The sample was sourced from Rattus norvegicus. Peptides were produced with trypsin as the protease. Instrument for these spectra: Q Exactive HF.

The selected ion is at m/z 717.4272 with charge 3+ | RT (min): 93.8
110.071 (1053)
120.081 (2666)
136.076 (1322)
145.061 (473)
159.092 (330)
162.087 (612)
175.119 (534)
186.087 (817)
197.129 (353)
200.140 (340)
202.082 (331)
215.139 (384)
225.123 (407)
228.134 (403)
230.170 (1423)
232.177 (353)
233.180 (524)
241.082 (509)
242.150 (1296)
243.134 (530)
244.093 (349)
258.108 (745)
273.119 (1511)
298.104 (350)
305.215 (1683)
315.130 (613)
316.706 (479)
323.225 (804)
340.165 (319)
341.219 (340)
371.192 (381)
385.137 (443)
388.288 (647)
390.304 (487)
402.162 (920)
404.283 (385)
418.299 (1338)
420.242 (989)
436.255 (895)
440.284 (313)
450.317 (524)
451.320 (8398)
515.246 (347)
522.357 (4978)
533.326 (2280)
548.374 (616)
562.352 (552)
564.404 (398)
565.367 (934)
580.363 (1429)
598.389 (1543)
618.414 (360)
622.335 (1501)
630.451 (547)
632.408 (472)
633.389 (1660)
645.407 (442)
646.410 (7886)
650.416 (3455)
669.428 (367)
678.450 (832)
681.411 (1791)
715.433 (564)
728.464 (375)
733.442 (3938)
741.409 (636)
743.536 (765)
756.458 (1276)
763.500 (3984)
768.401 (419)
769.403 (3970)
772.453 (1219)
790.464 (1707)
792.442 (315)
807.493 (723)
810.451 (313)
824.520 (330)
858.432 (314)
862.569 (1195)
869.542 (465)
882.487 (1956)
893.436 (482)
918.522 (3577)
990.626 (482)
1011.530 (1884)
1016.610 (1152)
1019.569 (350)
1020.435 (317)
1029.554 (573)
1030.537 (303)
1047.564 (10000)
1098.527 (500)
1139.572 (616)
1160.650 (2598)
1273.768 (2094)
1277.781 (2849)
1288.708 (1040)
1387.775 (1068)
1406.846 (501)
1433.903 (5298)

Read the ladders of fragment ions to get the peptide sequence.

The precursor's neutral mass is 2149.260 Da, given m/z 717.4272 and charge 3+.

Stepping through the y ions from the C-terminus, beginning from water plus a proton (19.018):
y1 451.320: +432.302 = K(+304.21)
y2 522.357: +71.037 = A
y3 650.416: +128.059 = Q
y4 763.500: +113.084 = L/I
y5 862.569: +99.069 = V
y6 990.626: +128.057 = Q
Gap from the last y ion to MH+: 1159.64 = a stretch that the mass alone does not identify

Here is the b series, read from the N-terminus and starting from a proton (1.007):
b1 420.242: +419.235 = D with the terminal +304.21
b2 533.326: +113.084 = L/I
b3 646.410: +113.084 = L/I
b4 733.442: +87.032 = S
b5 790.464: +57.022 = G
b6 918.522: +128.058 = Q
b7 1047.564: +129.042 = E
b8 1160.650: +113.086 = L/I
b9 1288.708: +128.058 = Q
b10 1387.775: +99.067 = V

The spectrum is assigned to (tmtpro)-DIISGQELQVLQAK(tmtpro), calculated mass 2149.260 Da. Telling L from I takes more than these masses.

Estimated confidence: 99%
Explained peaks: 1047.564: b_7, 451.320: y_1, 646.410: b_3, 522.357: y_2, 763.500: y_4, 733.442: b_4, 918.522: b_6, 650.416: y_3, 1160.650: b_8, 533.326: b_2, 790.464: b_5, 305.215: whole tag, 633.389: y_3-NH3, 273.119: internal SGQ, 242.150: internal LQ, 772.453: b_5-H2O, 862.569: y_5, 1387.775: b_10, 1288.708: b_9, 420.242: b_1, 402.162: internal SGQE, 186.087: internal GQ, 258.108: internal QE, 315.130: internal GQE, 1029.554: b_7-H2O, 715.433: b_4-H2O, 243.134: internal EL, 990.626: y_6, 145.061: internal SG, 632.408: y_3-H2O, 225.123: internal EL-H2O, 228.134: internal QV, 215.139: internal EL-CO, 371.192: internal QEL, 618.414: a_3, 1019.569: a_7, 341.219: internal LQV, 200.140: internal QV-CO, 1030.537: b_7-NH3
Likely also present: (tmtpro)-MWFLEESNETEK(tmtpro) (3+, m/z 717.70): 580.363: y_2, 622.335: b_2, 681.411: y_3, 769.403: b_3, 810.451: y_4, 882.487: b_4, 1011.530: b_5